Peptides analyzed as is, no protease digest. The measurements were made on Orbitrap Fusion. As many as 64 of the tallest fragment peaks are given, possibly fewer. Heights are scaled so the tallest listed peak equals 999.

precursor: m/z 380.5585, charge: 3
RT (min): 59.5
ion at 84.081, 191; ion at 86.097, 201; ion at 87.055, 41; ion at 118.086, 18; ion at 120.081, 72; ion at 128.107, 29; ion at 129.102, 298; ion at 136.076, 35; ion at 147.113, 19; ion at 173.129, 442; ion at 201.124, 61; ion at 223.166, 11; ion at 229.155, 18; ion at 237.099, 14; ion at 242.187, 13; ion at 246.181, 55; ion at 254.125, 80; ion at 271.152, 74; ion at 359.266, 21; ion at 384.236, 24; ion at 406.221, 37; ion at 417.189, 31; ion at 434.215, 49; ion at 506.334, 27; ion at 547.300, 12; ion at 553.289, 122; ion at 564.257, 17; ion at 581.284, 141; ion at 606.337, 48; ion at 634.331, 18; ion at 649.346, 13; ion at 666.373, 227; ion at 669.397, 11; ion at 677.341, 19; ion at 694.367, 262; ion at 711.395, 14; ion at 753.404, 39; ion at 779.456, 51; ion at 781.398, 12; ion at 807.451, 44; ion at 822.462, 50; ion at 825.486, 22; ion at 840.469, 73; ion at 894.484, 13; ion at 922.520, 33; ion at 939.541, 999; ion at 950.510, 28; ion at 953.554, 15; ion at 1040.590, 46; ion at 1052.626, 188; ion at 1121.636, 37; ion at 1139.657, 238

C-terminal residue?
It is valine (V).

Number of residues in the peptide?
Its length is 9 residues.

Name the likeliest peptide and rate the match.
1. SLNRYFIKV - 99%

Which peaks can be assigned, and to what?
84.081 -> K-NH3 immonium, 86.097 -> L/I immonium, 87.055 -> N immonium, 118.086 -> y1, 120.081 -> F immonium, 136.076 -> Y immonium, 173.129 -> a2, 201.124 -> b2, 229.155 -> y2-NH3, 242.187 -> internal-IK, 246.181 -> y2, 271.152 -> internal-NR, 359.266 -> y3, 384.236 -> internal-LNR, 434.215 -> internal-NRY, 506.334 -> y4, 547.300 -> internal-LNRY, 581.284 -> internal-NRYF, 606.337 -> a5, 634.331 -> b5, 669.397 -> y5, 753.404 -> a6, 781.398 -> b6, 894.484 -> b7, 922.520 -> y7-NH3, 939.541 -> y7, 1052.626 -> y8, 1139.657 -> prec